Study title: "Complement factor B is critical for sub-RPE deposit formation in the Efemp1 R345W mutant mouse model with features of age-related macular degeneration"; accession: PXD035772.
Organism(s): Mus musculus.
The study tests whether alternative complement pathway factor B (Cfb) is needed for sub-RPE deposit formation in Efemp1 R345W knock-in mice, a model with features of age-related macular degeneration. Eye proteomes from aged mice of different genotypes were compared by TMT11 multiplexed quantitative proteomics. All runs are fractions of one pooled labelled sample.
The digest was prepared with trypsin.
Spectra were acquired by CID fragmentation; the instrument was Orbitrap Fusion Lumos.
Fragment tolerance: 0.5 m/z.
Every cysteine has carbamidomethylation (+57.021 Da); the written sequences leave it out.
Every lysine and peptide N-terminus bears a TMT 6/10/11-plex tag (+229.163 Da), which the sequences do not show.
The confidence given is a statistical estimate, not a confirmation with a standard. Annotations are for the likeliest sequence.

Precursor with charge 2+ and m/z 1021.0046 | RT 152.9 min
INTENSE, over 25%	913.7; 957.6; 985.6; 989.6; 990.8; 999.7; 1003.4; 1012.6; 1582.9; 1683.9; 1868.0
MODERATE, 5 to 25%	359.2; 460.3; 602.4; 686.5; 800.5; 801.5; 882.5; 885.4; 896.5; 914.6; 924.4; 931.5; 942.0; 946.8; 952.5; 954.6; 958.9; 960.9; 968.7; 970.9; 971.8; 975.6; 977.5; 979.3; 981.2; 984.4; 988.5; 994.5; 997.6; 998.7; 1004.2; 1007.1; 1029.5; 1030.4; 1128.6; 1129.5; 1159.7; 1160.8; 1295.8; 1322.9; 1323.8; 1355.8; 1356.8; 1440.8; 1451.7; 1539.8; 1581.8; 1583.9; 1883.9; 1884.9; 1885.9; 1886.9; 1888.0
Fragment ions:
b6 913.7
b7 1012.6
y13 1581.8
y9 1128.6
y11 1355.8
b8 1159.7
y11 M+1 1356.8
b2 460.3
b9 1322.9
y8 1029.5
b5 800.5
b1 359.2
b6-NH3 896.5
y7 882.5
b4 686.5
Rank 1: ETPENLVFYSENVDR 0.90
Modified residues: only the fixed ones; Molecular formula: C87[13C]4H138N21[15N]O31; Calculated mass: 2040.0003 Da; Precursor error: -2.8 ppm; Backbone bonds with an ion: 8 of 14; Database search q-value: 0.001; Order taken from the database: P3-E4, S10-R15